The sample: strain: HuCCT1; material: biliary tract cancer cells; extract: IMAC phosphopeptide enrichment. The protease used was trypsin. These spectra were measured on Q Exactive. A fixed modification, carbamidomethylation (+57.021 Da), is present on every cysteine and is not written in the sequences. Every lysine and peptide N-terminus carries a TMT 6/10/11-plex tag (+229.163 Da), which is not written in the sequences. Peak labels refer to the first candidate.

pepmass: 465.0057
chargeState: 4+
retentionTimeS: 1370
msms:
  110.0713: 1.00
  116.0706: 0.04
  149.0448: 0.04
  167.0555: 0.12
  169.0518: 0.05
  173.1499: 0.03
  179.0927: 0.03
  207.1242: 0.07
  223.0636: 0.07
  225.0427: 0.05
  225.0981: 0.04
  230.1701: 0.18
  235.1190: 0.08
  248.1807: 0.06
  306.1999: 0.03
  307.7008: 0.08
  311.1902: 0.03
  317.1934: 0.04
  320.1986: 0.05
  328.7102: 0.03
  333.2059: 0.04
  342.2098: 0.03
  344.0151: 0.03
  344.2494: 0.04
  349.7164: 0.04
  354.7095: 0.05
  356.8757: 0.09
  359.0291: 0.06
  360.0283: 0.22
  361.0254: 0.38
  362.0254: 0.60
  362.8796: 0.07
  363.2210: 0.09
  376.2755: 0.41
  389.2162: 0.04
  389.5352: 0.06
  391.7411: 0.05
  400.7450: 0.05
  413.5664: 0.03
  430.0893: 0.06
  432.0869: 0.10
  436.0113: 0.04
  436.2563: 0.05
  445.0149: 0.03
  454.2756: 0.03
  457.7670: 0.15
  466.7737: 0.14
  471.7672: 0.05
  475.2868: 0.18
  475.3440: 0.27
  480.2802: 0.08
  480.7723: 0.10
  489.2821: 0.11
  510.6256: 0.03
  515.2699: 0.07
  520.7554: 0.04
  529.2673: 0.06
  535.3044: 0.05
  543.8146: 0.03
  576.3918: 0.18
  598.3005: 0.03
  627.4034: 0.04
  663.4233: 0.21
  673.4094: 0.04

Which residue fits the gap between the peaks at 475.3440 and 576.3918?
The gap comes to 101.0478. The residue that fits is threonine (T), residue mass 101.0477.

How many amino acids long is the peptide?
Peptide length = 11 residues.

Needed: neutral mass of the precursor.
1855.994 Da [(m/z − 1.00728) × 4].

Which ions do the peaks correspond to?
y1+ +K (376.2755) | y2+ +V (475.3440) | y3+ +T (576.3918) | y4+ +S (663.4233) | y5++ +H (400.7450) | b3++ +RNR (328.7102) | b6++ +S(+79.97)PH (529.2673) | y5-H2O++ (391.7411) | b3-NH3++ (320.1986) | b4-H3PO4++ (363.2210) | b6-H3PO4++ (480.2802) | b6-NH3++ (520.7554) | imm(H) (110.0713) | tag ion (230.1701)

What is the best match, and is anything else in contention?
- RNRS(+79.97)PHHSTVK, 0.99

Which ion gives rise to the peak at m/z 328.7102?
m/z 328.7102 is assigned as b3++, that is, the first 3 residues (RNR), charge 2+.